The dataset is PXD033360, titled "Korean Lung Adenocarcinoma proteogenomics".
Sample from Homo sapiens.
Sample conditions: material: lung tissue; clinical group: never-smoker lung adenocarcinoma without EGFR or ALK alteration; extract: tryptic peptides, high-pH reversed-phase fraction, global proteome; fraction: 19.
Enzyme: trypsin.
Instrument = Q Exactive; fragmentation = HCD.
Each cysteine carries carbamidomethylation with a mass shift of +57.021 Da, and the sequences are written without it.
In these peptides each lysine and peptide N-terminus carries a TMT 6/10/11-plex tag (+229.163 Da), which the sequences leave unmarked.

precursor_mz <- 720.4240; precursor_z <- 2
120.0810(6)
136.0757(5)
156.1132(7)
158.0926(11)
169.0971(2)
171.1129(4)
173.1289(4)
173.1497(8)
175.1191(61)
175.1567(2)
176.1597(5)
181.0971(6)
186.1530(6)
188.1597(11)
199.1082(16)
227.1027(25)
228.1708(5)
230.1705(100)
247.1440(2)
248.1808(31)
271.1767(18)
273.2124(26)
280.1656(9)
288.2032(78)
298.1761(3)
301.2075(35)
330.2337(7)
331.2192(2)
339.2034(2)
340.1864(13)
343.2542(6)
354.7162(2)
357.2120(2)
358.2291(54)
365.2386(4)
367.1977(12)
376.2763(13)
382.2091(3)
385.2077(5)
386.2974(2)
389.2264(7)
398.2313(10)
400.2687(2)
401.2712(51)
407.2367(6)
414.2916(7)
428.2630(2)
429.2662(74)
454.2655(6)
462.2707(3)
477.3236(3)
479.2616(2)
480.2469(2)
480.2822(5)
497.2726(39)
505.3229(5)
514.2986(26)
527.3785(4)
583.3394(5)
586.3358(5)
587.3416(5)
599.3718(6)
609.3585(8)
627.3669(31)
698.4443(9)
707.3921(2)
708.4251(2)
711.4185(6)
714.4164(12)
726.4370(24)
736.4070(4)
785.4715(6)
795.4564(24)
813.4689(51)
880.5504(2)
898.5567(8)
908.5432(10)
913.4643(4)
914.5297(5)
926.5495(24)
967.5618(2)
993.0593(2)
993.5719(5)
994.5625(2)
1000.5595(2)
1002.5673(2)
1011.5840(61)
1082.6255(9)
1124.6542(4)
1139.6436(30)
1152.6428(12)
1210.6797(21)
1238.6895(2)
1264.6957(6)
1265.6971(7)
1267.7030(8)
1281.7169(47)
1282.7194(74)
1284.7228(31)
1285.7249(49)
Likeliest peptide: AGAPTVSLPELR [99%]
Modified residues: only the fixed ones | Molecular formula: C61[13C]4H111N16[15N]O19 | Monoisotopic mass: 1438.8347 Da | Mass error: -0.8 ppm | Intensity explained: 68% | Protein match: Thiosulfate:glutathione sulfurtransferase (TSTD1, Q8NFU3) | Position in protein: 2-13 | Neutral mass: 1438.833 Da | Residues the ladder does not order: P9-E10
Peak labels:
158.09  y1-17
169.10  int AP
171.11  int PT-28
175.12  y1
181.10  int PT-18
199.11  int PT
227.10  int PE
230.17  intact tag
271.18  y2-17
273.21  a1
280.17  int PTV-18
288.20  y2
298.18  int PTV
301.21  b1
330.23  a2
340.19  int LPE
358.23  b2
385.21  int PTVS
401.27  a3
429.27  b3
497.27  y4-17
514.30  y4
599.37  a5
609.36  b5-18
627.37  b5
698.44  a6
708.43  b6-18
711.42  parent-18(2+)
714.42  y6
726.44  b6
785.47  a7
795.46  b7-18
813.47  b7
898.56  a8
908.54  b8-18
914.53  y8
926.55  b8
993.57  y9-18
994.56  y9-17
1011.58  y9
1082.63  y10
1124.65  a10
1139.64  y11
1152.64  b10